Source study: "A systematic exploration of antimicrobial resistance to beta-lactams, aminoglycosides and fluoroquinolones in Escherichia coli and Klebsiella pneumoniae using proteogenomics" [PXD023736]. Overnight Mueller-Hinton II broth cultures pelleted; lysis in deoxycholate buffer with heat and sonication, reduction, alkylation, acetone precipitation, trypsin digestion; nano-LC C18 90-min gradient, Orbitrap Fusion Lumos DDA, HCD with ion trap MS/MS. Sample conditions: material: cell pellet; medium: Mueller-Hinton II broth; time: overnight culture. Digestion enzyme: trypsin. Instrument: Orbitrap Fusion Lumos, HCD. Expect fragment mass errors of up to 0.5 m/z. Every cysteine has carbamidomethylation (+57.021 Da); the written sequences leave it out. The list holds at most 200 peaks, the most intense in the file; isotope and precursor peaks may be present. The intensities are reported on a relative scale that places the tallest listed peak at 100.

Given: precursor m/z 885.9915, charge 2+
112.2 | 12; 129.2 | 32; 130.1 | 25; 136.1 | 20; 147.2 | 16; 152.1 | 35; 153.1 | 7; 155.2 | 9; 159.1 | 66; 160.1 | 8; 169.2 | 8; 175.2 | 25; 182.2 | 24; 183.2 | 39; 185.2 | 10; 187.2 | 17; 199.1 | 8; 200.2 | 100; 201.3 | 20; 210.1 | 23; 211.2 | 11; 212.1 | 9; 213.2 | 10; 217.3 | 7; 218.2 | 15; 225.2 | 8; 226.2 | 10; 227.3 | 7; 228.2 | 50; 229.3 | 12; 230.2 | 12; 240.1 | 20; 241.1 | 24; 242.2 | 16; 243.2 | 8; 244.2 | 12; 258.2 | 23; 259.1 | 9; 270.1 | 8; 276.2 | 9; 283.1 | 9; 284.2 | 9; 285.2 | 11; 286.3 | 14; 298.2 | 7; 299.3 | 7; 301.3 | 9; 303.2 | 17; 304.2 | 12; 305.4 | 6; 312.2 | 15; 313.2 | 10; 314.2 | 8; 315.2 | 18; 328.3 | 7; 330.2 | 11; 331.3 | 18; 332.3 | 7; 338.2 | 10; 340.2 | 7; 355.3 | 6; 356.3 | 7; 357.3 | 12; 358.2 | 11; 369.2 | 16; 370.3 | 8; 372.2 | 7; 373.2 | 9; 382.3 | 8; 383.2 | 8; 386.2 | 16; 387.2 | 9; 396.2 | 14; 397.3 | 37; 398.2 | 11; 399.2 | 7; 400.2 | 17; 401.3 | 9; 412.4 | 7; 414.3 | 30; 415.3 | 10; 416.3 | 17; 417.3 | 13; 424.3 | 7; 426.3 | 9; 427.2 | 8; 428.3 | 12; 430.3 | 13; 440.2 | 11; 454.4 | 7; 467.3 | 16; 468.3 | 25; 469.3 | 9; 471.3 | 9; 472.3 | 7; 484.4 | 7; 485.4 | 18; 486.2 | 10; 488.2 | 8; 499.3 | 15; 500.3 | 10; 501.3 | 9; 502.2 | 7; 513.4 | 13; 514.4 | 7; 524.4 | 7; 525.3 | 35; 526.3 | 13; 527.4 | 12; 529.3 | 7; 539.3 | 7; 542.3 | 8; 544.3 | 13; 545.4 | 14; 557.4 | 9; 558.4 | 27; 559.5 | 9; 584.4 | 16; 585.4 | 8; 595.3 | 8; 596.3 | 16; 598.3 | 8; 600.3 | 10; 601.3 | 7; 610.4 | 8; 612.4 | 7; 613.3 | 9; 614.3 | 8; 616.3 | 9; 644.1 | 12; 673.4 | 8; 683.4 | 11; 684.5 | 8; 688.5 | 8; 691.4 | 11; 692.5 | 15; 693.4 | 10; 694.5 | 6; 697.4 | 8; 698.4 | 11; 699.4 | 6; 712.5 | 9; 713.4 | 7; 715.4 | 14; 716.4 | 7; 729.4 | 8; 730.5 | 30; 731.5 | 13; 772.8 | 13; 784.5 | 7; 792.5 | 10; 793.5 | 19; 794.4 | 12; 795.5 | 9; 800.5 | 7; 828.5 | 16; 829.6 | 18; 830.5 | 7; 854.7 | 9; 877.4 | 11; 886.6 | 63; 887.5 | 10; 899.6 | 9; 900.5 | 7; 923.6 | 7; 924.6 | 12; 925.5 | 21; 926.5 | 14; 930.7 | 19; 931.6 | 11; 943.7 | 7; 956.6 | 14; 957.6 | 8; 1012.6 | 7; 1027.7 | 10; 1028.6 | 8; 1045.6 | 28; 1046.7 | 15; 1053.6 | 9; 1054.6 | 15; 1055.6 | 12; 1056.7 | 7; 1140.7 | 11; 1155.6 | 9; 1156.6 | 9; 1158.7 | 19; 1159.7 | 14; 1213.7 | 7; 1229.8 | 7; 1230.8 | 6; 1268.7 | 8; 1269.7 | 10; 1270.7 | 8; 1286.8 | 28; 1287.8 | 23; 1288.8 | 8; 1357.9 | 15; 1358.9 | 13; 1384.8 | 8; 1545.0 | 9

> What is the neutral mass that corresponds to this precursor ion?
(m/z − 1.00728) × 2 = 1769.968 Da.

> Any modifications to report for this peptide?
None to report.

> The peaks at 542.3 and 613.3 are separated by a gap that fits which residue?
The spacing comes out at 71.0. That corresponds to alanine (A), residue mass 71.0.

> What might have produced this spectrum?
QVWAGAIDTVGDKVLAK
Confidence: 0.99
Alternative assignments: -

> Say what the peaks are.
147.2 is y1 +K | 218.2 is y2 +A | 331.3 is y3 +L | 430.3 is y4 +V | 558.4 is y5 +K | 673.4 is y6 +D | 730.5 is y7 +G | 829.6 is y8 +V | 930.7 is y9 +T | 1045.6 is y10 +D | 1158.7 is y11 +I | 1229.8 is y12 +A | 1286.8 is y13 +G | 1357.9 is y14 +A | 228.2 is b2 +QV | 414.3 is b3 +W | 485.4 is b4 +A | 542.3 is b5 +G | 613.3 is b6 +A | 1213.7 is b12 | 129.2 is y1-H2O | 412.4 is y4-H2O | 1027.7 is y10-H2O | 1140.7 is y11-H2O | 1268.7 is y13-H2O | 210.1 is b2-H2O | 396.2 is b3-H2O | 397.3 is b3-NH3 | 467.3 is b4-H2O | 468.3 is b4-NH3 | 524.4 is b5-H2O | 525.3 is b5-NH3 | 595.3 is b6-H2O | 596.3 is b6-NH3 | 925.5 is b9-NH3 | 200.2 is a2 | 386.2 is a3 | 159.1 is imm(W) | 398.2 is b3-NH3 13C | 415.3 is b3 13C | 469.3 is b4-NH3 13C | 526.3 is b5-NH3 13C | 559.5 is y5 13C | 731.5 is y7 13C | 830.5 is y8 13C | 926.5 is b9-NH3 13C | 931.6 is y9 13C | 1046.7 is y10 13C | 1159.7 is y11 13C | 1230.8 is y12 13C | 1287.8 is y13 13C | 1358.9 is y14 13C

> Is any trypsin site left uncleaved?
Yes: after K13 (1 in all).

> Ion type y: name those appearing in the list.
y1, y2, y3, y4, y5, y6, y7, y8, y9, y10, y11, y12, y13 and y14.

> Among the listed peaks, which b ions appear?
b2, b3, b4, b5, b6 and b12.